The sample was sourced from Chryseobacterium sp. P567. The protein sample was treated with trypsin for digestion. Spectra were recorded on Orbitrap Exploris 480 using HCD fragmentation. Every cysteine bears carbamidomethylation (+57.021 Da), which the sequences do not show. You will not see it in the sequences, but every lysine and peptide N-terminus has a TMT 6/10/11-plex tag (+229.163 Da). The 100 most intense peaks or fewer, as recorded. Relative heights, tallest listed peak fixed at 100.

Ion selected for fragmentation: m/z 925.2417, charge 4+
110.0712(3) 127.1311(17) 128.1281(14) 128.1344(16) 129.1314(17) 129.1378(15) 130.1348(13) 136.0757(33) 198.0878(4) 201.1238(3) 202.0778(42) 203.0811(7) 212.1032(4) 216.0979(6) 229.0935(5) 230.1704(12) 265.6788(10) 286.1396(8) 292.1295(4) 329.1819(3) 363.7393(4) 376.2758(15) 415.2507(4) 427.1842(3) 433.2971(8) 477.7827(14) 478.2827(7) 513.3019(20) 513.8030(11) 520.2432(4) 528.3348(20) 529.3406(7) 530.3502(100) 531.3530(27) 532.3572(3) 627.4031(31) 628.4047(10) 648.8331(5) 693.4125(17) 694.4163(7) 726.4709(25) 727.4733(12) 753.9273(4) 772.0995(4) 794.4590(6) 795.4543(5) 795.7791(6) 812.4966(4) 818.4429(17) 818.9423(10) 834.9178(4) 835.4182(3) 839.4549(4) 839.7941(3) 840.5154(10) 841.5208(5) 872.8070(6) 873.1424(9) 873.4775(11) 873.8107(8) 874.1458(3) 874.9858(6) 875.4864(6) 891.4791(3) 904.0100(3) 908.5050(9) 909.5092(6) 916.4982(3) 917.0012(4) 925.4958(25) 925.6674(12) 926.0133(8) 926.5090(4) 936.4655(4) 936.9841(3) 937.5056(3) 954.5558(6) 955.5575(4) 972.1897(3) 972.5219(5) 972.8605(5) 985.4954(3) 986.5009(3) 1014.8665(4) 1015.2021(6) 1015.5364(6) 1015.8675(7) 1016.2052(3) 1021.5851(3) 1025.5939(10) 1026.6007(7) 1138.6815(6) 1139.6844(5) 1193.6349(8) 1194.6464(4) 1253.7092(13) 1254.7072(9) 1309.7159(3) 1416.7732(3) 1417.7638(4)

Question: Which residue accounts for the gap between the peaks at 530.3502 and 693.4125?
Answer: Peak-to-peak difference 163.0623; matches tyrosine (Y), residue mass 163.0633.

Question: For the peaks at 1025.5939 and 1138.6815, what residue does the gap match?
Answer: Gap 113.0876: leucine or isoleucine (L/I), residue mass 113.0841.

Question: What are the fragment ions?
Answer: 127.1311 -> reporter, 128.1281 -> reporter, 128.1344 -> reporter, 129.1314 -> reporter, 129.1378 -> reporter, 130.1348 -> reporter, 136.0757 -> Y immonium, 198.0878 -> internal TN-H2O, 216.0979 -> internal TN, 229.0935 -> internal NN, 230.1704 -> intact tag, 265.6788 -> y3++, 286.1396 -> internal IDG, 292.1295 -> internal YQ, 329.1819 -> internal TNI, 376.2758 -> y1, 415.2507 -> b2, 433.2971 -> y2, 520.2432 -> internal LDYQ, 528.3348 -> b3, 529.3406 -> b3 M+1, 530.3502 -> y3, 531.3530 -> y3 M+1, 532.3572 -> y3 M+2, 627.4031 -> b4, 628.4047 -> b4 M+1, 693.4125 -> y4, 694.4163 -> y4 M+1, 726.4709 -> b5, 727.4733 -> b5 M+1, 794.4590 -> y5, 840.5154 -> b6, 841.5208 -> b6 M+1, 891.4791 -> y6-NH3, 908.5050 -> y6, 909.5092 -> y6 M+1, 954.5558 -> b7, 955.5575 -> b7 M+1, 1021.5851 -> y7, 1025.5939 -> b8, 1026.6007 -> b8 M+1, 1138.6815 -> b9, 1139.6844 -> b9 M+1, 1193.6349 -> y9, 1194.6464 -> y9 M+1, 1253.7092 -> b10, 1254.7072 -> b10 M+1, 1416.7732 -> b11

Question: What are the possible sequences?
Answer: NAIVVNNALDYQTNIDGIYAIGDINTYPGK [99%]

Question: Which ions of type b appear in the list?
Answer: b2, b3, b4, b5, b6, b7, b8, b9, b10 and b11.

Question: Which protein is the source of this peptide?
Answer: Ferredoxin--NADP reductase (EU348_15390, A0A411DQ48, Chryseobacterium indologenes), residues 265 to 294 (other genes whose proteins hold it: 4).